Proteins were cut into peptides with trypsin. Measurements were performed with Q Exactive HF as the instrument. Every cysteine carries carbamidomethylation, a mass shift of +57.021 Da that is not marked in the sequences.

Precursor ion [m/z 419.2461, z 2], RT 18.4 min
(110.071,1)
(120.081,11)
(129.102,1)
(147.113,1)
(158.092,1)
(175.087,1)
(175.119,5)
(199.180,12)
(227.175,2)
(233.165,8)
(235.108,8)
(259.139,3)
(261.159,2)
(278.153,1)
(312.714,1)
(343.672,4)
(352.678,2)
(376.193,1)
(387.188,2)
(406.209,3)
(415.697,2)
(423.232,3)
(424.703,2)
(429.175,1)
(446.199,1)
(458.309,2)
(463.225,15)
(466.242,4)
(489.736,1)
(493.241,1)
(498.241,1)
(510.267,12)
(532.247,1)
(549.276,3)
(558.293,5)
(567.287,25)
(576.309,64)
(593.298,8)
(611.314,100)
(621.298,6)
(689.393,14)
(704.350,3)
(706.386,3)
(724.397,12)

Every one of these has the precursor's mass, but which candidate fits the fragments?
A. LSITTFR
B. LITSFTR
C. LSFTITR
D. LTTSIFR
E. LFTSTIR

LITSFTR, choice B. Tally of matched b and y ions: 3 for A, 6 for B, 2 for C, 2 for D and 3 for E.

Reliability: confident, 99%
Fragment assignments: F immonium at 120.081; y1-NH3 at 158.092; y1 at 175.119; a2 at 199.180; b2 at 227.175; int(SF) at 235.108; y2-NH3 at 259.139; y3-NH3 at 406.209; y3 at 423.232; y4-NH3 at 493.241; y4 at 510.267; y5-H2O at 593.298; y5 at 611.314; y6-H2O at 706.386; y6 at 724.397